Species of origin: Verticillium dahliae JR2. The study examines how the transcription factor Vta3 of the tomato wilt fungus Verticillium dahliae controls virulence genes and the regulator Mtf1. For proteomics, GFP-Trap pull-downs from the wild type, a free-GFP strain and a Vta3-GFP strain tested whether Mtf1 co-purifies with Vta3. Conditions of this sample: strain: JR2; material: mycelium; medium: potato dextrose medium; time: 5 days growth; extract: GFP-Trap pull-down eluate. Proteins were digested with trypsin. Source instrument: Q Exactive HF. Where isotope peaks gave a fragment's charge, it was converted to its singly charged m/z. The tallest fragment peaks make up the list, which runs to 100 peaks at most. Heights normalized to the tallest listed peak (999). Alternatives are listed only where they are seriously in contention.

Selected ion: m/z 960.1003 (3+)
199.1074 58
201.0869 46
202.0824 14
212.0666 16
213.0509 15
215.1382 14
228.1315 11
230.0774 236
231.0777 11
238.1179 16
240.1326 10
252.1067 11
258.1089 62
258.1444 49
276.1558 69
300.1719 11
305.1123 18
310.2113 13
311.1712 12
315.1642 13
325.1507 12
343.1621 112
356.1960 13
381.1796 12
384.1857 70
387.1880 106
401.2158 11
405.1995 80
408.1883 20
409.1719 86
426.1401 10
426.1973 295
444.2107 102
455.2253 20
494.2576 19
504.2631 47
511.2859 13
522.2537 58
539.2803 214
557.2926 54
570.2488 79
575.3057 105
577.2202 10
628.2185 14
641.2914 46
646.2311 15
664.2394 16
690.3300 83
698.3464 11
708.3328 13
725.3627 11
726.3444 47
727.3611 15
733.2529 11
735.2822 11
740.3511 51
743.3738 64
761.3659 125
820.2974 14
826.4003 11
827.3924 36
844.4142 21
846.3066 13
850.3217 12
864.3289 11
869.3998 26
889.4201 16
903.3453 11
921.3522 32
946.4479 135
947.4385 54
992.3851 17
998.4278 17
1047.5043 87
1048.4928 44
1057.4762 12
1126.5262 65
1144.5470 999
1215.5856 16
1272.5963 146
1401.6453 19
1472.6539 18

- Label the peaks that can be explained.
  276.1558: y2
405.1995: y3
504.2631: y4
575.3057: y5
690.3300: y6
761.3659: y7
889.4201: y8
946.4479: y9
1047.5043: y10
1144.5470: y11
1215.5856: y12
1272.5963: y13
1401.6453: y14
230.0774: b2
343.1621: b3
444.2107: b4
557.2926: b5
743.3738: b6
844.4142: b7
258.1444: y2-18
387.1880: y3-18
1126.5262: y11-18
212.0666: b2-18
213.0509: b2-17
325.1507: b3-18
426.1973: b4-18
539.2803: b5-18
725.3627: b6-18
726.3444: b6-17
826.4003: b7-18
827.3924: b7-17
202.0824: a2
315.1642: a3
199.1074: internal PT
201.0869: internal EA
215.1382: internal LT
258.1089: internal GEA
300.1719: internal LW
384.1857: internal PTGQ
401.2158: internal TLW
455.2253: internal PTGQA
570.2488: internal PTGQAD

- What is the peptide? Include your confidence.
  DNLTLWTSSDSGEAEGAPTGQADAVEEK
How sure: 99%
Not ruled out: none in contention

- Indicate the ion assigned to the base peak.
  m/z 1144.5470 is y11: the last 11 residues (PTGQADAVEEK), charge 1+.

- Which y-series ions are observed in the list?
  y2, y3, y4, y5, y6, y7, y8, y9, y10, y11, y12, y13 and y14.